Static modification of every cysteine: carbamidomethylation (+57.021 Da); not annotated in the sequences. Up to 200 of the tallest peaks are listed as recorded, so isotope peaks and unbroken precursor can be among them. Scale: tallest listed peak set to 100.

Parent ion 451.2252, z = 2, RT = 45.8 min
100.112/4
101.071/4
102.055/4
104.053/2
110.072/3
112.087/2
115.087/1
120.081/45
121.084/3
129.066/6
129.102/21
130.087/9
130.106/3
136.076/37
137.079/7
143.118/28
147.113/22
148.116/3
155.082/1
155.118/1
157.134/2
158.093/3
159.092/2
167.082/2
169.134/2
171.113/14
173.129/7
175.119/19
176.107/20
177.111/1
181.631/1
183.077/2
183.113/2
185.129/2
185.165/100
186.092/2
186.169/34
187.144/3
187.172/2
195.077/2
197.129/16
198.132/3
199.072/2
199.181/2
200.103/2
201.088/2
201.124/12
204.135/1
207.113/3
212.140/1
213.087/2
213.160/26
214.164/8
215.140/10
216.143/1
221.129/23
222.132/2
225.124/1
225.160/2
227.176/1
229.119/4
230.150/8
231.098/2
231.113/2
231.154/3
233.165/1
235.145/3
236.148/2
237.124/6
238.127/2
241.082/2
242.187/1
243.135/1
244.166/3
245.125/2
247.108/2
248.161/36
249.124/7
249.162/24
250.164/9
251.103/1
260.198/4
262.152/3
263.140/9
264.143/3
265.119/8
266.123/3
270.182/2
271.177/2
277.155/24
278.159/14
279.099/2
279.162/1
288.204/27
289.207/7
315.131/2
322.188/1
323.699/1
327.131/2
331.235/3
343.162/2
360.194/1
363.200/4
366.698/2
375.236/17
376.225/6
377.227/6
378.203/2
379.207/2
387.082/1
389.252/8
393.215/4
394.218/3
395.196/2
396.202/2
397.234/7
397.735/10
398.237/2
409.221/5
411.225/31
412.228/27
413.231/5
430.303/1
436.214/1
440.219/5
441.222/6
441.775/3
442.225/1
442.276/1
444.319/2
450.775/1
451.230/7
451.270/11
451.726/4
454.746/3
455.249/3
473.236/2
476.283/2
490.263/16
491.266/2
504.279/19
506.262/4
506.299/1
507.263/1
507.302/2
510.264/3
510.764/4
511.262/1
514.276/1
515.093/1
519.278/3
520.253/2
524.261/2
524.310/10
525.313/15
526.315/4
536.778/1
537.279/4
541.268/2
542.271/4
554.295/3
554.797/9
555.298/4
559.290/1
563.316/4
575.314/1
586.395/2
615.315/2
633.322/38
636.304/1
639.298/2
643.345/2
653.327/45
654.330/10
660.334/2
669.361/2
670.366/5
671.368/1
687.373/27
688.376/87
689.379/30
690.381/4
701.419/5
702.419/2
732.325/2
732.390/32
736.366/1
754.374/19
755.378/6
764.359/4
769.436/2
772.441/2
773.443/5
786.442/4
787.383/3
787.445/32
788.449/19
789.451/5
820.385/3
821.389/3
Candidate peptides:
* FTYDLSR: 0.99
Modified residues: none | Molecular formula: C41H60N10O13 | Mass error: +1.9 ppm | Intensity explained: 18% | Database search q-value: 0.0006
Explained peaks: 112.087 -> imm R-NH3; 120.081 -> imm F; 121.084 -> imm F isotope; 136.076 -> imm Y; 137.079 -> imm Y isotope; 158.093 -> y1-NH3; 175.119 -> y1; 221.129 -> a2; 222.132 -> a2 isotope; 231.113 -> b2-H2O; 237.124 -> y4-NH3++; 245.125 -> y2-NH3; 249.124 -> b2; 262.152 -> y2; 375.236 -> y3; 473.236 -> y4-NH3; 490.263 -> y4; 491.266 -> y4 isotope; 636.304 -> y5-NH3; 653.327 -> y5; 654.330 -> y5 isotope; 736.366 -> y6-H2O; 754.374 -> y6; 755.378 -> y6 isotope
Probably co-isolated: IVYLYTK, 2+, precursor 450.27. Ions: 147.113 -> y1; 213.160 -> b2; 248.161 -> y2; 376.225 -> b3; 411.225 -> y3; 524.310 -> y4; 687.373 -> y5; 786.442 -> y6

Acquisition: The sample was sourced from Cricetulus griseus. Sample conditions: strain: CHO-K1GS (non-antibody producing); material: cell pellet; medium: CD FortiCHO with 4 mM L-glutamine; treatment: cycloheximide before harvest; dose: 100 µg/ml for 5 min; time: 96 h (exponential phase). The proteins had been digested by trypsin. Recorded with HCD fragmentation (instrument: Orbitrap Eclipse).